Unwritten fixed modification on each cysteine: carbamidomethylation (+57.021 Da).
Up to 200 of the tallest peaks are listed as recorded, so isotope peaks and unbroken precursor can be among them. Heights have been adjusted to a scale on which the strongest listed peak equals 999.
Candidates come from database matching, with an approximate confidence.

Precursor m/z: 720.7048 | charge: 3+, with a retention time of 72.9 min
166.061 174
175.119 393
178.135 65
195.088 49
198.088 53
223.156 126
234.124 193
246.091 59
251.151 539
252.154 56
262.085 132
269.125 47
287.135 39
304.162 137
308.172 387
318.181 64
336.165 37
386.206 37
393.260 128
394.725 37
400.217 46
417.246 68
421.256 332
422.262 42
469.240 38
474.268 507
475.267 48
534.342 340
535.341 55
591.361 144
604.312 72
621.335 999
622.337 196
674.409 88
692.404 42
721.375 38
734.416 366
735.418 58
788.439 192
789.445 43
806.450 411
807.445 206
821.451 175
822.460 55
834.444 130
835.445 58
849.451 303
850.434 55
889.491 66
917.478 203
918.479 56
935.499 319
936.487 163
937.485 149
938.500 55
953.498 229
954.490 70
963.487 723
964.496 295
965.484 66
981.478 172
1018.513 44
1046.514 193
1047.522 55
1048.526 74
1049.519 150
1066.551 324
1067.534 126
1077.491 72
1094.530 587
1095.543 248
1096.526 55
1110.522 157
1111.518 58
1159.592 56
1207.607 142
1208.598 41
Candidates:
1. LHGLIGTNM[Oxidation]IMNS[Formyl]IFGLER (0.85)
Precursor error: +2.7 ppm
Matched intensity: 67%
Cleavages seen: 17 of 18
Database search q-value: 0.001
Source protein: Cyclic di-AMP receptor B (darB, O31698)
Taxon: Bacillus subtilis
Neutral mass: 2159.093 Da
Residues whose order the peaks leave open: L1-H2
Fragment matches: 175.119 -> y1 +R; 304.162 -> y2 +E; 417.246 -> y3 +L; 474.268 -> y4 +G; 621.335 -> y5 +F; 734.416 -> y6 +I; 849.451 -> y7 +S[Formyl]; 963.487 -> y8 +N; 1094.530 -> y9 +M; 1207.607 -> y10 +I; 604.312 -> y10 2+; 251.151 -> b2 +LH; 308.172 -> b3 +G; 421.256 -> b4 +L; 534.342 -> b5 +I; 591.361 -> b6 +G; 692.404 -> b7 +T; 806.450 -> b8 +N; 953.498 -> b9 +M[Oxidation]; 287.135 -> y2-NH3; 400.217 -> y3-NH3; 1077.491 -> y9-NH3; 674.409 -> b7-H2O; 788.439 -> b8-H2O; 394.725 -> b8-H2O 2+; 889.491 -> b9-CH4SO; 223.156 -> a2; 393.260 -> a4; 195.088 -> internal HG; 246.091 -> internal MN; 262.085 -> internal NM[Oxidation]; 318.181 -> internal IFG; 386.206 -> internal IGTN; 252.154 -> b2 M+1; 422.262 -> b4 M+1; 535.341 -> b5 M+1; 622.337 -> y5 M+1; 735.418 -> y6 M+1; 789.445 -> b8-H2O M+1; 964.496 -> y8 M+1

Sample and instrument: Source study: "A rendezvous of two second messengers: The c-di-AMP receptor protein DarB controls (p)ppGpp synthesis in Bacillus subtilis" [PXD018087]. The sample under study is from Bacillus subtilis subsp. subtilis str. 168. Pull-down eluates separated by SDS-PAGE; gel bands in-gel trypsin digested, C18 StageTip cleanup; nano-RSLC on Acclaim PepMap C18 50 cm column; Q Exactive HF or LTQ Orbitrap Velos, data-dependent top10 HCD. Sample details: strain: 168; material: affinity pull-down eluate; extract: SDS-PAGE gel band, in-gel trypsin digest. The sample was digested using trypsin. Fragmented by HCD.